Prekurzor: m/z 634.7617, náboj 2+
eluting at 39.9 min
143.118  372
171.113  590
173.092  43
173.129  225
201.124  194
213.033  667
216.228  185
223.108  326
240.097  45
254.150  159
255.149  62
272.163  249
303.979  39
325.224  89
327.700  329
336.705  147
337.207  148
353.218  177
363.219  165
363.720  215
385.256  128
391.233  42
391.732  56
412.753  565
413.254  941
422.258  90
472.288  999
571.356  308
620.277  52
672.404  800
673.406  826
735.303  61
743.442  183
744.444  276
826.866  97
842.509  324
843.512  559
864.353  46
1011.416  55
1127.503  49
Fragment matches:
240.097 → b2-H2O
620.277 → y5
735.303 → y6
864.353 → y7
1011.416 → y8
Possible peptides:
* EQFEDGDSWR: very likely, 90%
Modifications: none
Elemental formula: C54H73N15O21
Theoretical neutral mass: 1267.5105 Da
Intensity explained: 2%
Cleavages seen: 4 of 9
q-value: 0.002
Precursor neutral mass: 1267.509 Da

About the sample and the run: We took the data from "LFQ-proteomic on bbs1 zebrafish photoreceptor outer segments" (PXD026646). Origin (species): Danio rerio. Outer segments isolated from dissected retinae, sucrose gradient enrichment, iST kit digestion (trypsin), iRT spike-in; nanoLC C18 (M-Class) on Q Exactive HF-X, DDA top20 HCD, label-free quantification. The sample: material: photoreceptor outer segments (retina); genotype: wild type sibling; time: adult, 5 months; extract: sucrose gradient enriched outer segments. Proteins were digested with trypsin. MS/MS fragmentation: HCD.